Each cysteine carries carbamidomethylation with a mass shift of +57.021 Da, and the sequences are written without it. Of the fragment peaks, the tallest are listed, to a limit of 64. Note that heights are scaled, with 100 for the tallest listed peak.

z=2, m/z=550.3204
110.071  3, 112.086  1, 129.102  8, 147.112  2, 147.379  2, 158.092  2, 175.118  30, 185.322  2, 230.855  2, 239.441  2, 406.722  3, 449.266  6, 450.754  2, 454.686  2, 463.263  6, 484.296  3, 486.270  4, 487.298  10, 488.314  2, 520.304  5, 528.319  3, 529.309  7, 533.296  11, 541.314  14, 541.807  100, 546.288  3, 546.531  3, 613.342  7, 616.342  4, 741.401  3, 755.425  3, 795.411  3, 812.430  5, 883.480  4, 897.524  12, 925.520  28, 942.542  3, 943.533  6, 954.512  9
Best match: KAQREQAIR
Estimated confidence: secure
Mods: none; Elemental formula: C45H82N18O14; Calculated mass: 1098.6258 Da; Share of listed intensity explained: 77%; Bonds covered: 7 of 8; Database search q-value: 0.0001; Stretches of unproven order: Q3-R4
Labelled peaks:
ion	m/z
y1	175.118
y4	487.298
y5	616.342
y7++	450.754
y8++	486.270
b4	484.296
b5	613.342
b6	741.401
b7	812.430
b7++	406.722
b8	925.520
b8++	463.263
y1-NH3	158.092
y6-NH3	755.425
y7-NH3	883.480
y8-NH3	954.512
b7-NH3	795.411
a8	897.524
precursor-H2O++	541.314
precursor-NH3++	541.807
immonium R-NH3	112.086

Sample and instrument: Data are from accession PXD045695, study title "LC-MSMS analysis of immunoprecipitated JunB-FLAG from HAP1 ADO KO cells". The material is from Homo sapiens. Sample conditions: strain: HAP1; material: cells; genotype: ADO knockout, transfected with JUNB-FLAG plasmid; health: chronic myelogenous leukemia derived cell line; treatment: non-targeting control siRNA; dose: 25 nM siRNA; medium: IMDM; extract: JUNB-FLAG immunoprecipitation (Flag-Trap), Arg-C digest. Fragmentation was carried out by HCD, with Orbitrap Eclipse as the instrument.